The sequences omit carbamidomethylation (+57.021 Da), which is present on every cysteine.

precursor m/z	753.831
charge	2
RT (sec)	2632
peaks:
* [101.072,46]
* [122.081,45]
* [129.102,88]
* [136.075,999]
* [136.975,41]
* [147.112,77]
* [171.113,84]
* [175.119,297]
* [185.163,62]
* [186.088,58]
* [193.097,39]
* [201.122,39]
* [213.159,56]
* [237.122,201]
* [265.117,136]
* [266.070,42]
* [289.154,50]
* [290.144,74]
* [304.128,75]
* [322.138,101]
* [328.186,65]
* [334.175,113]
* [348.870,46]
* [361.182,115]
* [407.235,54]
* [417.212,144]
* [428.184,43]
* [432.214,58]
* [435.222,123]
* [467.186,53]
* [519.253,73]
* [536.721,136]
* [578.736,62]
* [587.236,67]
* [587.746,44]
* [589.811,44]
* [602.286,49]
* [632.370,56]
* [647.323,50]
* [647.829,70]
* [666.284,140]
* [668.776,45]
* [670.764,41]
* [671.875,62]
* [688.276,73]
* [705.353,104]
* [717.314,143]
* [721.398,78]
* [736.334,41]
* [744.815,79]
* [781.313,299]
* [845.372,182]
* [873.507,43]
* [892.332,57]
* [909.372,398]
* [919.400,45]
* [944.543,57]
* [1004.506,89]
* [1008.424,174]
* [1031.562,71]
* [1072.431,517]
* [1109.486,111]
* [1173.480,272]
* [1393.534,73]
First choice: LGYTYQDM[+15.9949]SAADR (very high)
Formula: C63H95N17O24S | Stretches of unproven order: L1-G2
Ion assignments: 175.119 = y1 | 290.144 = y2 | 361.182 = y3 | 432.214 = y4 | 519.253 = y5 | 666.284 = y6 | 781.313 = y7 | 909.372 = y8 | 1072.431 = y9 | 536.721 = y9++ | 1173.480 = y10 | 587.236 = y10++ | 668.776 = y11++ | 171.113 = b2 | 334.175 = b3 | 435.222 = b4 | 602.286 = y6-CH4SO | 717.314 = y7-CH4SO | 845.372 = y8-CH4SO | 1109.486 = y10-CH4SO | 578.736 = y10-NH3++ | 688.276 = y12-H2O++ | 417.212 = b4-H2O | 744.815 = precursor-H2O++ | 237.122 = int(YT-CO) | 265.117 = int(YT) | 304.128 = int(GYT-H2O) | 322.138 = int(GYT) | 101.072 = imm. Q | 136.075 = imm. Y

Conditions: The sample was prepared from Marchantia polymorpha. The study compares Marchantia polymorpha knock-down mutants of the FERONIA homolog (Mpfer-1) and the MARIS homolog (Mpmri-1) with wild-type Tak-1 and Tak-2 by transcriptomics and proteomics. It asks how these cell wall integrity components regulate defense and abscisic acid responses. The sample: run type: fraction series; material: thallus with rhizoids; pooled conditions: Tak-1, Tak-2, Mpfer-1, Mpmri-1; extract: strong cation exchange fractionation; fraction: SCX fraction 6. The digestion used trypsin. Fragment spectra were generated by HCD and measured on Q Exactive Plus.